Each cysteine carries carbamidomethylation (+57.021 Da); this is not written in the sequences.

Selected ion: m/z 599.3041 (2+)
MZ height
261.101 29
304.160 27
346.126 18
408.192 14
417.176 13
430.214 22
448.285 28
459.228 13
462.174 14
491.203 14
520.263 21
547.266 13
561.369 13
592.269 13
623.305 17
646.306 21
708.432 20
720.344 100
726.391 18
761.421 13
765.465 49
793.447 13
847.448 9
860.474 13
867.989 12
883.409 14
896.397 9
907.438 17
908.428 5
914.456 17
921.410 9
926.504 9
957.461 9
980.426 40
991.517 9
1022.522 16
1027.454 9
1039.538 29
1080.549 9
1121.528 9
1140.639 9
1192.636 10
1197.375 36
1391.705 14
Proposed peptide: SANCGFLSLTK
Match probability: 99%
Next best: n/a
Molecular formula: C51H84N14O17S
Calculated monoisotopic mass: 1196.5860 Da
Mass error: +6.4 ppm
Intensity explained: 23%
Bond coverage: 5 of 10
Stretches of unproven order: S1-A2, N3-C4, S8-K11
Ion assignments: y7 = 765.47 | y9 = 1039.54 | y4 = 448.29 | y9(2+) = 520.26 | y6 = 708.43 | y9-NH3 = 1022.52 | y10-NH3(2+) = 547.27 | y5 = 561.37

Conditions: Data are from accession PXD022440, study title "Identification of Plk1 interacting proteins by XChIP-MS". The sample was sourced from Xenopus laevis. Recorded for this sample: material: chromatin immunoprecipitate from sperm nuclei replicated in egg extract; extract: formaldehyde cross-linked chromatin immunoprecipitation, in-gel tryptic digest. Protease used: trypsin. Data were collected on TripleTOF 4600.